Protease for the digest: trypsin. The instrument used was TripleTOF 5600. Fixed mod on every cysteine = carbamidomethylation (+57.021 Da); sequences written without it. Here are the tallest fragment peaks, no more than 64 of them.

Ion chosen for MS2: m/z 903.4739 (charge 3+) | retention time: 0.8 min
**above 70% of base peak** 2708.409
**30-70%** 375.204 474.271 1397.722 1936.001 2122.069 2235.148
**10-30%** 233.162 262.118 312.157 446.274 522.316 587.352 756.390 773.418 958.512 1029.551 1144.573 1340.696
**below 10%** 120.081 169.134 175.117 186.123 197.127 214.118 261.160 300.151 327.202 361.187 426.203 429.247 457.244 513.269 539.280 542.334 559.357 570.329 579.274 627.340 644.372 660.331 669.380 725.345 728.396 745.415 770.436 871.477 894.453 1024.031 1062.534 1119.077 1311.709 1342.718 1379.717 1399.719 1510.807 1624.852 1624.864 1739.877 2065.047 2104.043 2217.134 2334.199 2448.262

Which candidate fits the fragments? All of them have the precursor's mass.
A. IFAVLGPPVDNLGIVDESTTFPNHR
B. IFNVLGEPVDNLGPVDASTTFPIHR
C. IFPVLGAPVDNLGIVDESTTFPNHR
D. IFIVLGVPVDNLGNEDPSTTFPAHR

B, sequence IFNVLGEPVDNLGPVDASTTFPIHR.

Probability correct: 0.99
Assigned peaks:
2708.409,precursor
2122.069,y20
1936.001,y18
1397.722,y13
474.271,b4
375.204,b3
2235.148,y21
587.352,b5
1340.696,y12
522.316,y4
773.418,b7
756.390,b7-17
446.274,a4
1029.551,y9
958.512,y8
233.162,a2
1144.573,y10
312.157,int PVD
262.118,int FN
361.187,int FNV
261.160,b2
2448.262,y23
669.380,y5
2065.047,y19
570.329,b5-17
120.081,immonium F
770.436,y6
327.202,int NVL
1510.807,y14
644.372,b6
871.477,y7
539.280,int PVDNL
2104.043,y20-18
1739.877,y16
186.123,int NV-28
2217.134,y21-18
2334.199,y22
1624.852,y15
214.118,int NV
457.244,b4-17
1024.031,y19-18(2+)
1311.709,b12
1379.717,y13-18
175.117,y1
169.134,int PV-28
197.127,int PV